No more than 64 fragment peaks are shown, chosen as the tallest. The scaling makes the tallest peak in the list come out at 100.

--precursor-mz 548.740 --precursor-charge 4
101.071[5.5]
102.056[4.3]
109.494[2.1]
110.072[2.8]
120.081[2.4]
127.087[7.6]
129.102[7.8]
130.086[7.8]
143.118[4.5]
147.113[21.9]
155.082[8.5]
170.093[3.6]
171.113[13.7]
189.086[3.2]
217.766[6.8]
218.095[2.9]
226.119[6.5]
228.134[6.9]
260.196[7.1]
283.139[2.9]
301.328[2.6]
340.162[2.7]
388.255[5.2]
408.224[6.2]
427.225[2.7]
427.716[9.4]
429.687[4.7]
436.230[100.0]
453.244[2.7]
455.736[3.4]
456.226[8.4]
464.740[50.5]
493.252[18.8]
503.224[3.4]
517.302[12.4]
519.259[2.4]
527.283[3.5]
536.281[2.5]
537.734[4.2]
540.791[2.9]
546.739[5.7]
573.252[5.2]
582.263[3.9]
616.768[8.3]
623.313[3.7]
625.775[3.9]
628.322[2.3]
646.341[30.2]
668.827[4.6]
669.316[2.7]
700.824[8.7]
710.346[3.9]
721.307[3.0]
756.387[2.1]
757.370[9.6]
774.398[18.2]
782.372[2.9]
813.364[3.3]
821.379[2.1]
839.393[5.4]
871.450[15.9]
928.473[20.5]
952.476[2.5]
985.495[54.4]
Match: RSSTSSDHFSASECSSQGGFK - 99%
PTMs: none
Molecular formula: C88H134N28O36S
Theoretical neutral mass: 2190.9236 Da
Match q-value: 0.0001
Residues whose order the peaks leave open: R1-S5, S6-D7, G18-F20
Identified fragments: 147.113 -> y1+ +K, 408.224 -> y4+ +GGF, 536.281 -> y5+ +Q, 623.313 -> y6+ +S, 710.346 -> y7+ +S, 813.364 -> y8+ +C, 519.259 -> b5+, 721.307 -> b7+ +SD, 429.687 -> b8++ +H, 503.224 -> b9++ +F, 546.739 -> b10++ +S, 582.263 -> b11++ +A, 625.775 -> b12++ +S, 129.102 -> y1-H2O+, 130.086 -> y1-NH3+, 537.734 -> b10-H2O++, 573.252 -> b11-H2O++, 616.768 -> b12-H2O++, 101.071 -> Q immonium, 102.056 -> E immonium, 110.072 -> H immonium, 120.081 -> F immonium

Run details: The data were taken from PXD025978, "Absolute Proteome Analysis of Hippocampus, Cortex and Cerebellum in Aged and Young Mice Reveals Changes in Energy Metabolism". Derived from Mus musculus. Sample details: strain: C57BL/10J; extract: SDS lysate, MED FASP LysC and trypsin digest. The protein sample was treated with trypsin for digestion. MS2 spectra: HCD, acquired on Q Exactive HF.